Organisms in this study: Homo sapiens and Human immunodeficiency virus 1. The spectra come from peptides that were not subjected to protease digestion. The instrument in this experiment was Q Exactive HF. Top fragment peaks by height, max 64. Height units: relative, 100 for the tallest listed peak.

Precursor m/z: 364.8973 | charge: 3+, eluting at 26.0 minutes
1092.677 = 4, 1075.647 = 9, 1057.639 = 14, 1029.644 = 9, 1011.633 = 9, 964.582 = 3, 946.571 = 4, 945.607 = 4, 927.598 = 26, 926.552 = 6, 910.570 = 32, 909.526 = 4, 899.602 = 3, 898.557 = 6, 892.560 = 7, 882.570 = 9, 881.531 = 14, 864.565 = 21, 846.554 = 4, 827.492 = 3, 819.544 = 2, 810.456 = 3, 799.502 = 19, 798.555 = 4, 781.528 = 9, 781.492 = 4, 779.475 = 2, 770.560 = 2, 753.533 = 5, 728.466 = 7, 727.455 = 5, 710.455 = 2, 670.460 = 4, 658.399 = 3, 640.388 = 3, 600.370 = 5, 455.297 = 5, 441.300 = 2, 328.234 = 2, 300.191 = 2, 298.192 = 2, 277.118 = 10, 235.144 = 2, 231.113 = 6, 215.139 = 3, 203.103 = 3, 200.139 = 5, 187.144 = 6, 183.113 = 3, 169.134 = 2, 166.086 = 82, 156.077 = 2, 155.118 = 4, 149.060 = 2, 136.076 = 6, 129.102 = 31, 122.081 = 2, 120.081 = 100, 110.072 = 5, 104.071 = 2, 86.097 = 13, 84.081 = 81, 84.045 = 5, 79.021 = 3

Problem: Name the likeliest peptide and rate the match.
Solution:
  KAKKKTLEF - 99%

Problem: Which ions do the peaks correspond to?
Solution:
imm F 120.081
y1 166.086
imm K-NH3 84.081
b8-NH3 910.570
b8 927.598
imm L/I 86.097
y2-H2O 277.118
b7-NH3 781.528
internal TL-CO 187.144
b2 200.139
b8-H2O 2+ 455.297
imm E-H2O 84.045
b7 798.555
prec 1092.677
y8-H2O 946.571
b2-NH3 183.113
internal TL 215.139
a8 899.602
y8 964.582
a7 770.560
b3 328.234

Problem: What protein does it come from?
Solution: Intersectin-1 (ITSN1, Q15811, Homo sapiens), residues 472 to 480.